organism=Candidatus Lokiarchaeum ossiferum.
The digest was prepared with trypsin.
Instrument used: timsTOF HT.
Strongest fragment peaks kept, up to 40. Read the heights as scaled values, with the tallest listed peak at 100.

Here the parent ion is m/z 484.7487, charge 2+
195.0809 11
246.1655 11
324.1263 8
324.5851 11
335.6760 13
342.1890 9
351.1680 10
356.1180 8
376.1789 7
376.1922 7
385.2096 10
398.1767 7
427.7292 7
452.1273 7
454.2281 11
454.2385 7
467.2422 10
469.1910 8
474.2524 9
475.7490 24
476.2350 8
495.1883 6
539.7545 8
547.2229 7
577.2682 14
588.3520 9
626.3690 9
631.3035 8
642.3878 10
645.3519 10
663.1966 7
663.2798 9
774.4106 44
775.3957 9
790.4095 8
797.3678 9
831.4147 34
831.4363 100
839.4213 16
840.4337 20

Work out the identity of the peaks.
588.3520 (y5+), 774.4106 (y7+ +EG), 831.4363 (y8+ +G), 324.1263 (b3+ +HGE), 495.1883 (b5+ +GN), 663.2798 (b7-H2O+), 475.7490 (parent-H2O++), 476.2350 (parent-NH3++)

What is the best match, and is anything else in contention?
HGEGNVSLR - fairly confident

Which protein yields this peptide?
L-fuculose phosphate aldolase (NEF87_003185, A0ABY6HTQ4), residues 27 to 35.

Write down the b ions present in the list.
b3 and b5.

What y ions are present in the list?
y5, y7 and y8.